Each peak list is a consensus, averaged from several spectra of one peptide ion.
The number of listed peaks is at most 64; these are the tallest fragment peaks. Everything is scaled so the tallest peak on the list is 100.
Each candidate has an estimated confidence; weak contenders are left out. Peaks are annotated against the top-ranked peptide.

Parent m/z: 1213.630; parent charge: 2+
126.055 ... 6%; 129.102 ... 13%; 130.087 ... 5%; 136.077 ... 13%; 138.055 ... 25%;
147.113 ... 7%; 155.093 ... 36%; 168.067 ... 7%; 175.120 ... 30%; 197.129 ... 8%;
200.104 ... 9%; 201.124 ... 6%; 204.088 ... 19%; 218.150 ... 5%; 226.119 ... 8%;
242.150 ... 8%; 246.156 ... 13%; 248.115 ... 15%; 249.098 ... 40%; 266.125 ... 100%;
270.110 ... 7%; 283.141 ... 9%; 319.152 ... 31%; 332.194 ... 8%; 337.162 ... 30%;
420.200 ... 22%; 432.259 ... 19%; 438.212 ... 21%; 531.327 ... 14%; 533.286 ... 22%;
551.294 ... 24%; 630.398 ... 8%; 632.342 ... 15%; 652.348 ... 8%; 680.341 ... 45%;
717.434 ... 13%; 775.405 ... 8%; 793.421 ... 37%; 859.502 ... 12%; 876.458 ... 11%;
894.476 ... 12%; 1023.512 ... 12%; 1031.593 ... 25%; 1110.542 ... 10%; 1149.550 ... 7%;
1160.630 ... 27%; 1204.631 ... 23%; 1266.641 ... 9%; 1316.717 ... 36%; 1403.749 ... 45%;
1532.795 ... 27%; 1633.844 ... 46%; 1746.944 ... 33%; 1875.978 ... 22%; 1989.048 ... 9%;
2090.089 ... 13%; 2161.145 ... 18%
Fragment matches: 175.120 y1, 200.104 int(QA), 246.156 y2, 248.115 b2-H2O, 249.098 b2-NH3, 266.125 b2, 319.152 b3-H2O, 337.162 b3, 420.200 b4-H2O, 432.259 y4, 438.212 b4, 531.327 y5, 533.286 b5-H2O, 551.294 b5, 630.398 y6, 652.348 a6, 680.341 b6, 717.434 y7, 775.405 b7-H2O, 793.421 b7, 859.502 y9, 876.458 b8-H2O, 894.476 b8, 1023.512 b9, 1031.593 y11, 1110.542 b10, 1149.550 b11-H2O, 1160.630 y12, 1204.631 precursor-H2O++, 1266.641 b12, 1316.717 y14, 1403.749 y15, 1532.795 y16, 1633.844 y17, 1746.944 y18, 1875.978 y19, 1989.048 y20, 2090.089 y21, 2161.145 y22
Proposed sequence: HQATLELTESGVD(me)ATAASVVSVAR
How sure: 0.99
Could also be: nothing close
Mods: methylation on D13
Formula: C102H172N30O38
Calculated mass: 2425.2449 Da
Bond coverage: 18 of 23

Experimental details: The sample is from Escherichia coli. Tandem mass spectra were obtained by HCD.